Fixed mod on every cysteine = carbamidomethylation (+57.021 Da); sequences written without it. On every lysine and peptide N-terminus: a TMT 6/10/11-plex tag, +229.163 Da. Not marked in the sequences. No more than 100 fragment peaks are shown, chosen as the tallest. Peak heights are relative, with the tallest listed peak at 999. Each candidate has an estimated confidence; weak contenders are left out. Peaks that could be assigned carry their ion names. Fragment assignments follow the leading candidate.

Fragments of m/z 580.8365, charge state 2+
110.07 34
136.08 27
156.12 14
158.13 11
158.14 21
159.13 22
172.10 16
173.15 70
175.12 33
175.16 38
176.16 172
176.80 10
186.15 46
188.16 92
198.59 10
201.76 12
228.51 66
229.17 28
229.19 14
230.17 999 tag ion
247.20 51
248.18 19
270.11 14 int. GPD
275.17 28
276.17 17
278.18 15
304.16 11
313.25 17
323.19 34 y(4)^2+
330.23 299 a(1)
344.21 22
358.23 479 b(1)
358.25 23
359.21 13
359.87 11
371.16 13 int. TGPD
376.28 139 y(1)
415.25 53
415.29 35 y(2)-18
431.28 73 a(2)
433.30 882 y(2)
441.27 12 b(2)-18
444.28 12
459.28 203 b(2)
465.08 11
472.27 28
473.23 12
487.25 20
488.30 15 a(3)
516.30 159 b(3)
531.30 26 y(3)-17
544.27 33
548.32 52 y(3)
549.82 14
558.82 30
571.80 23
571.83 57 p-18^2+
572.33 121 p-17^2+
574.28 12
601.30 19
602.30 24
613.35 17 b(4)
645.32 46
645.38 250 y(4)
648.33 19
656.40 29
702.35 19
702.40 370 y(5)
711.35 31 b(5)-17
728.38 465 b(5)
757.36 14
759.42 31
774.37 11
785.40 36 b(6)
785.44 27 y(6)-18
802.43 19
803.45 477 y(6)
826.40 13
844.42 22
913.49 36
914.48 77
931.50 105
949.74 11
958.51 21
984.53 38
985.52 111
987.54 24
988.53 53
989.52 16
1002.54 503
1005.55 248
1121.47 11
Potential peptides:
1. QTGPDGK - confident, 99%
Mods: only the fixed ones
Monoisotopic mass: 1159.6603 Da
Error: -1.6 ppm
Backbone bonds with an ion: 6 of 6
Termini: one end was not made by the enzyme
Stretches of unproven order: none

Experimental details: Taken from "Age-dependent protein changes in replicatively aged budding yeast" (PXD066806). The origin of the sample is Saccharomyces cerevisiae. The study asks which nuclear proteins change in abundance in the earliest stages of replicative aging in budding yeast. Nuclei from young daughter cells (about 0-2 generations) and moderately aged mother cells (about 6-7 generations) from mini-chemostat aging devices were compared by TMT proteomics, with 5 biological replicates per group multiplexed together. Sample details: strain: BY4743 (diploid); material: isolated nuclei. Protein digestion was performed with trypsin. Measured on Q Exactive.